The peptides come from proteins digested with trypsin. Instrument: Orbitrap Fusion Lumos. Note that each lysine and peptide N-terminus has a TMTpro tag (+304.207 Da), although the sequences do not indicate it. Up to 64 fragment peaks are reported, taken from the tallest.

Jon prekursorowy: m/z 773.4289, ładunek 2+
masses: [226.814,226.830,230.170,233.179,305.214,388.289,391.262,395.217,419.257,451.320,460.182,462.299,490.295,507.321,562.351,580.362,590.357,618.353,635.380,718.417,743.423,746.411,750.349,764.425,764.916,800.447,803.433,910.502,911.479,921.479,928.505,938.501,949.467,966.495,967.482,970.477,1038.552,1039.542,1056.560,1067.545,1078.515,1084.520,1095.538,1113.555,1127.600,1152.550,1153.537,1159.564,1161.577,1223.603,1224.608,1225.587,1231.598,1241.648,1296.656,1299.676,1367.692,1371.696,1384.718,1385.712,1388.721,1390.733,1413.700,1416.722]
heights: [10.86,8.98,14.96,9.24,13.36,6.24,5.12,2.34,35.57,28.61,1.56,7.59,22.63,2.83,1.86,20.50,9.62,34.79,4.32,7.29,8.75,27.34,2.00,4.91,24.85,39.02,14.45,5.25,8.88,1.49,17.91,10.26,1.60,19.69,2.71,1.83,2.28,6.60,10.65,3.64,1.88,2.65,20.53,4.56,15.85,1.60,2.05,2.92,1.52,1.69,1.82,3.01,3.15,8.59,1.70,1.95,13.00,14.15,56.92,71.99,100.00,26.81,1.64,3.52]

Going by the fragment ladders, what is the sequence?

The uncharged mass of the precursor at m/z 773.4289 (2+) is 1544.843 Da.

y ladder, read from the C-terminal end, beginning with water plus a proton (19.018):
y1 451.320: +432.302 = K(+304.21)
y2 580.362: +129.042 = E
y3 743.423: +163.061 = Y
y4 800.447: +57.024 = G
y5 928.505: +128.058 = Q
y6 1056.560: +128.055 = Q
y7 1127.600: +71.040 = A
The gap from the last y ion to the whole peptide (MH+) is 418.25, which corresponds to N with the terminal +304.21

b series, read from the N-terminus, beginning at a proton (1.007):
b1 419.257: +418.250 = N with the terminal +304.21
b2 490.295: +71.038 = A
b3 618.353: +128.058 = Q
b4 746.411: +128.058 = Q
b5 803.433: +57.022 = G
b6 966.495: +163.062 = Y
b7 1095.538: +129.043 = E
Remainder from the last b ion to MH+ minus water: 432.30 = K(+304.21)

NAQQGYEK matches; calculated mass 1544.844 Da.

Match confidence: almost certain, 99%
Peak identities:
y1 451.320
y2 580.362
y3 743.423
y4 800.447
y5 928.505
y6 1056.560
y7 1127.600
b1 419.257
b2 490.295
b3 618.353
b4 746.411
b5 803.433
b6 966.495
b7 1095.538
y2-H2O 562.351
y5-H2O 910.502
y5-NH3 911.479
y6-H2O 1038.552
y6-NH3 1039.542
b6-NH3 949.467
b7-NH3 1078.515
a1 391.262
a2 462.299
a3 590.357
a4 718.417
a6 938.501
a7 1067.545
p-H2O^2+ 764.425
p-NH3^2+ 764.916
tag ion 305.214